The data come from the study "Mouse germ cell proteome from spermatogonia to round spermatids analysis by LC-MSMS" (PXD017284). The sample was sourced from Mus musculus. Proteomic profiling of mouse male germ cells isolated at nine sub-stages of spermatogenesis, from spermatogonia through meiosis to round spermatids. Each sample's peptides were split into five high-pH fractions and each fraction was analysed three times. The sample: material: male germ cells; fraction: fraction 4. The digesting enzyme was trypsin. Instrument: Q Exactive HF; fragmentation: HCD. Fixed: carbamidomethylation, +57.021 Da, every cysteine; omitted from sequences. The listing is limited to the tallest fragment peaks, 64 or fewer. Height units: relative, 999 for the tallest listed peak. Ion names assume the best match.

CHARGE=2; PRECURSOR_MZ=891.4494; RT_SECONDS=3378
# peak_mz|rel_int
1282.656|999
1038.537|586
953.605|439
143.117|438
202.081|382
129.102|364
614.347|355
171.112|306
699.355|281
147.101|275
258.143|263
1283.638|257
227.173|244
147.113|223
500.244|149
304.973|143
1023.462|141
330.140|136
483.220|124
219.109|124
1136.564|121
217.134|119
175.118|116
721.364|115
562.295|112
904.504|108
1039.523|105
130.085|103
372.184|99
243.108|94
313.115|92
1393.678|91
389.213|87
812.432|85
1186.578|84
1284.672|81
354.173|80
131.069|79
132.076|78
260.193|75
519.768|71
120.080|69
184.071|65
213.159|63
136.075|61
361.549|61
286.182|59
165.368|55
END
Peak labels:
120.080  imm F
129.102  y1-H2O
130.085  y1-NH3
143.117  a2
147.113  y1
171.112  b2
184.071  internal-SN-H2O
202.081  internal-SN
243.108  internal-NQ
258.143  b3
260.193  y2
330.140  internal-SNQ
354.173  b4-H2O
372.184  b4
483.220  b5-NH3
500.244  b5
519.768  y9 2+
562.295  y5
699.355  y6
721.364  internal-PFPELH
812.432  y7
1038.537  y9
1282.656  y11
1393.678  y12-NH3
Ranking:
1) GISNQPFPELHCAALK [near certain]
Modified residues: only the fixed ones; Explained intensity: 61%; Protein match: 26S proteasome non-ATPase regulatory subunit 5 (Psmd5, Q8BJY1); Protein positions: 401-416; Taxon: Mus musculus; Order not fixed by the main ion series: G1-I2, P6-F7, P8-E9, C12-A14